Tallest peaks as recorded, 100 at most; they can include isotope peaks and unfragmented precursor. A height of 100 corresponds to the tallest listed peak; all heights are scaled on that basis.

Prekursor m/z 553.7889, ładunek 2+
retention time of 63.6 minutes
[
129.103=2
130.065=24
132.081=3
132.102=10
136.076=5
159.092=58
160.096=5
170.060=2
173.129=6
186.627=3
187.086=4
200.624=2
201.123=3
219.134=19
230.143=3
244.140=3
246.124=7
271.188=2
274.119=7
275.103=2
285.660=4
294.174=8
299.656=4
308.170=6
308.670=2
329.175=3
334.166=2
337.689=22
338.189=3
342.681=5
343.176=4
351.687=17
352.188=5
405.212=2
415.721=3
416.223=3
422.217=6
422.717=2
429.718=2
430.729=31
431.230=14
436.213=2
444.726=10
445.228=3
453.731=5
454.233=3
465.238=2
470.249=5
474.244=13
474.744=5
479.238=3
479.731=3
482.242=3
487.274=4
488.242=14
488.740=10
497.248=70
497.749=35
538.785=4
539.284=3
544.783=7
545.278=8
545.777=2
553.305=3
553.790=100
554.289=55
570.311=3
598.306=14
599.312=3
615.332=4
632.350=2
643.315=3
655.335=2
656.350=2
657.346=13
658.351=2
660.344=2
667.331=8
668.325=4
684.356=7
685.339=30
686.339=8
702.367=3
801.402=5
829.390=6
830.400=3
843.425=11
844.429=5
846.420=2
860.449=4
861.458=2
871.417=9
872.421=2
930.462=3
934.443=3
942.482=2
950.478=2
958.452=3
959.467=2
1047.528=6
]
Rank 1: RRSSQSWSL (high, 99%)
Elemental formula: C46H75N17O15
Monoisotopic mass: 1105.5629 Da
Error: +0.4 ppm
Intensity explained: 54%
Cleavages seen: 6 of 8
Observed mass: 1105.563 Da
Residues the ladder does not order: R2-S4
Interpreted peaks: p++ (553.790), immonium W (159.092), p++ iso1 (554.289), b6-NH3 (685.339), y2 (219.134), b6++ (351.687), b8++ (488.242), b5-NH3 (598.306), y1 (132.102), b8++ iso1 (488.740), b7++ (444.726), b7-NH3 (871.417), p-NH3++ (545.278), b6-NH3 iso1 (686.339), internal-SW-CO (246.124), b6-H2O (684.356), internal-SW (274.119), p-H2O++ (544.783), b5++ (308.170), b6-H2O++ (342.681), b6++ iso1 (352.188), b4-NH3 (470.249), immonium W iso1 (160.096), b6-NH3++ (343.176), b5 (615.332), b5-NH3++ (299.656), b4 (487.274), y2-H2O (201.123), b5-NH3 iso1 (599.312), b6 (702.367), b8-H2O++ (479.238), b8-NH3++ (479.731), b8-NH3 (958.452), b4++ (244.140), b7++ iso1 (445.228), b7-NH3 iso1 (872.421), p-NH3++ iso1 (545.777), b7-NH3++ (436.213), b5++ iso1 (308.670), y3 (405.212), y8 (950.478)

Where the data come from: Material from Homo sapiens was analysed. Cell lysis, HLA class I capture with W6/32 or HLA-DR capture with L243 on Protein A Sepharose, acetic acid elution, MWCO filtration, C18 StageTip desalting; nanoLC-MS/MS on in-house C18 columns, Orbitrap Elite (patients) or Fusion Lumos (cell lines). Conditions of this sample: material: peripheral blood mononuclear cells; clinical group: acute myeloid leukemia; extract: HLA-bound peptides (immunoprecipitation). A protease was not used on the sample before the peptides were measured. Fragmentation | HCD.